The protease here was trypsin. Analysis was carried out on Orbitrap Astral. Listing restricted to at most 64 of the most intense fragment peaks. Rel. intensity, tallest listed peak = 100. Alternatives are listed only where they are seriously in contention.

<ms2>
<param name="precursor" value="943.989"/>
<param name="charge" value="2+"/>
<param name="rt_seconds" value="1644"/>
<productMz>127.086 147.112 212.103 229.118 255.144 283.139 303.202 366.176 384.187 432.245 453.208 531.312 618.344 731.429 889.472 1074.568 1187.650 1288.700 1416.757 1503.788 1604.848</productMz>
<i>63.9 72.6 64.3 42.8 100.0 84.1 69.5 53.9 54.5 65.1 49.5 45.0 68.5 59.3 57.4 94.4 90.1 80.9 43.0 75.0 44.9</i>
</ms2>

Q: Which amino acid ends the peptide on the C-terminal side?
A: It is lysine (K).

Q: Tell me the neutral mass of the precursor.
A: First m/z − 1.00728, then × 2: 1885.963 Da.

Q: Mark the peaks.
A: 147.112 (y1) | 303.202 (y3) | 432.245 (y4) | 531.312 (y5) | 618.344 (y6) | 731.429 (y7) | 1074.568 (y10) | 1187.650 (y11) | 1288.700 (y12) | 1416.757 (y13) | 1503.788 (y14) | 1604.848 (y15) | 212.103 (b3) | 283.139 (b4) | 384.187 (b5) | 366.176 (b5-H2O) | 453.208 (b6-H2O) | 127.086 (a2) | 255.144 (a4) | 229.118 (int LD)

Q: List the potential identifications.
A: GPGATSQTLDLDISVEGVK, 0.99

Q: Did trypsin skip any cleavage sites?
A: No missed sites.